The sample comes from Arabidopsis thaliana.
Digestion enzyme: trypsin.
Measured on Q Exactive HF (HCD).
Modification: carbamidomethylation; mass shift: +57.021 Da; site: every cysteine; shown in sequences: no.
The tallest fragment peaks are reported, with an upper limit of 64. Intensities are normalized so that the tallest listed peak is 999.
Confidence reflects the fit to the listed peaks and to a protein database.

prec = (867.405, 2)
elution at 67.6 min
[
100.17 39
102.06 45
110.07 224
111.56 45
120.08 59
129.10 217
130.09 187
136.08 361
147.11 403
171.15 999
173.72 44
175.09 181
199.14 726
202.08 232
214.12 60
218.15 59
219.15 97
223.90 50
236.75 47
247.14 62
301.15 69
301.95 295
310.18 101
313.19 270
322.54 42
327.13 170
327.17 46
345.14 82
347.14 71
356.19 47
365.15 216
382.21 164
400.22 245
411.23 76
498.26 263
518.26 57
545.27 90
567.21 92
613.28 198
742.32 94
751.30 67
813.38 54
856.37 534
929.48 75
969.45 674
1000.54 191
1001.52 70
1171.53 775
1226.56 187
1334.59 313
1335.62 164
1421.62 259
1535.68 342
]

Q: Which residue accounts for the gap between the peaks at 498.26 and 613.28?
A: The distance between the peaks is 115.02, which fits the residue mass of aspartate (D), 115.03.

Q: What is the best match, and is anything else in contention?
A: VVNSYW[Oxidation]LNEDSTYK
Match probability: 90%
Runners-up: n/a

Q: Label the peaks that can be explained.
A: a2 at 171.15 | y9 at 1171.53 | b2 at 199.14 | y8 at 969.45 | y7 at 856.37 | y1 at 147.11 | immonium Y at 136.08 | y12 at 1535.68 | y10 at 1334.59 | b3 at 313.19 | y4 at 498.26 | y11 at 1421.62 | b4 at 400.22 | int(NS) at 202.08 | y1-H2O at 129.10 | int(NSY) at 365.15 | y5 at 613.28 | y1-NH3 at 130.09 | b4-H2O at 382.21 | y2 at 310.18 | y6 at 742.32 | b5-H2O at 545.27 | y3 at 411.23 | int(NSY-H2O) at 347.14 | int(VNS) at 301.15 | int(VN) at 214.12 | immonium E at 102.06